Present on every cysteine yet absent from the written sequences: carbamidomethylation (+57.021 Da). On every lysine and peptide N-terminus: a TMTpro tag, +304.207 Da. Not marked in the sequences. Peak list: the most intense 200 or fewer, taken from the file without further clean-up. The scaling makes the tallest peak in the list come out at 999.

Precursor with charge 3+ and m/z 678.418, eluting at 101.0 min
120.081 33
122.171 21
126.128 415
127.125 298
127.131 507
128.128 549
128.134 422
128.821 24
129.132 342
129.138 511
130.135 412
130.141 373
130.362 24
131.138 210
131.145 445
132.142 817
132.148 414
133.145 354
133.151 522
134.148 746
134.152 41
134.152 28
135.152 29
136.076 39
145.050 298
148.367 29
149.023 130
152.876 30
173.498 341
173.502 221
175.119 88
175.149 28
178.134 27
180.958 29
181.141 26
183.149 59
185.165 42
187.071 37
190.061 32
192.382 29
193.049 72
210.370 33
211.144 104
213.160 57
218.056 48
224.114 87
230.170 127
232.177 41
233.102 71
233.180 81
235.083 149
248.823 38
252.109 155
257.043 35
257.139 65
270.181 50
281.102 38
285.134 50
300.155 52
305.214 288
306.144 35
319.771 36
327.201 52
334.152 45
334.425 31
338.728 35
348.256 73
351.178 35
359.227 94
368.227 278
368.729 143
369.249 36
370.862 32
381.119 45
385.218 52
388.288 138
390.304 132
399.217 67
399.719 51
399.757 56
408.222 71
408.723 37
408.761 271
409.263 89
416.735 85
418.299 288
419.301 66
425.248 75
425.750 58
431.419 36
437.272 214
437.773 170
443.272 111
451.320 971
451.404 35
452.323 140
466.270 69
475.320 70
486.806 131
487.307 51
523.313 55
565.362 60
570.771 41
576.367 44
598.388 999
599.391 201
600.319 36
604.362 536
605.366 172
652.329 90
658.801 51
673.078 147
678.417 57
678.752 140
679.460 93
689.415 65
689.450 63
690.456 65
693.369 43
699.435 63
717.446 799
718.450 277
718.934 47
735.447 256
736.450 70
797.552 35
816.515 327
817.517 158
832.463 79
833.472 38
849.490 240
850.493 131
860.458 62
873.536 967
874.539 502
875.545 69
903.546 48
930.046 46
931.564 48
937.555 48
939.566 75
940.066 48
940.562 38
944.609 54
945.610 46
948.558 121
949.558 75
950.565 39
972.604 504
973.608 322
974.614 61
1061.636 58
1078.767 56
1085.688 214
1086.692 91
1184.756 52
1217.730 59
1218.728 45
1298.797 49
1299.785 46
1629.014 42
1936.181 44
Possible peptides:
1. IGELVGVLVNHFK: very high, 99%
Modified residues: only the fixed ones; Chemical formula: C83[13C]14H159N19[15N]4O23; Calculated monoisotopic mass: 2032.2330 Da; Matched intensity: 76%; Bond coverage: 12 of 12; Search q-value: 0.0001; Source protein: Unconventional myosin-Id (Myo1d, Q63357); Position in protein: 942-954; Order not shown by the fragments: none
Labelled peaks: 598.388 (y2), 451.320 (y1), 873.536 (b6), 132.142 (tag reporter), 717.446 (b4), 134.148 (tag reporter), 128.128 (tag reporter), 604.362 (b3), 133.151 (tag reporter), 129.138 (tag reporter), 127.131 (tag reporter), 972.604 (b7), 874.539 (b6 M+1), 131.145 (tag reporter), 128.134 (tag reporter), 126.128 (tag reporter), 132.148 (tag reporter), 130.135 (tag reporter), 130.141 (tag reporter), 133.145 (tag reporter), 129.132 (tag reporter), 816.515 (b5), 973.608 (b7 M+1), 127.125 (tag reporter), 418.299 (b1), 305.214 (whole tag), 368.227 (y3(2+)), 718.450 (b4 M+1), 735.447 (y3), 849.490 (y4), 1085.688 (b8), 131.138 (tag reporter), 599.391 (y2 M+1), 605.366 (b3 M+1), 817.517 (b5 M+1), 252.109 (NH internal), 368.729 (y3(2+) M+1), 452.323 (y1 M+1), 390.304 (a1), 850.493 (y4 M+1), 948.558 (y5), 1086.692 (b8 M+1), 224.114 (NH-28 internal), 416.735 (y4-17(2+)), 832.463 (y4-17), 425.248 (y4(2+)), 949.558 (y5 M+1), 736.450 (y3 M+1), 475.320 (b2), 466.270 (y5-17(2+)), 875.545 (b6 M+2), 419.301 (b1 M+1), 257.139 (HF-28 internal), 699.435 (b4-18), 689.450 (a4), 974.614 (b7 M+2), 1217.730 (y8), 1061.636 (y6), 425.750 (y4(2+) M+1), 213.160 (LV internal), 678.417 (precursor(3+)), 944.609 (a7), 300.155 (GEL internal), 1184.756 (b9), 327.201 (LVN internal), 270.181 (LVG internal), 285.134 (HF internal), 1298.797 (b10), 945.610 (a7 M+1), 1218.728 (y8 M+1), 576.367 (a3), 185.165 (LV-28 internal), 134.152 (tag reporter), 950.565 (y5 M+2), 833.472 (y4-17 M+1), 187.071 (GE internal), 369.249 (LVGV internal), 351.178 (VNH internal), 120.081 (imm. F), 135.152 (tag reporter), 134.152 (tag reporter)

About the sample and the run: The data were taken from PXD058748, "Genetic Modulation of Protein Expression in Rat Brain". The sample was obtained from Rattus norvegicus. Recorded for this sample: material: whole brain. The protease here was trypsin. The instrument in this experiment was Orbitrap Fusion; ions were fragmented by HCD.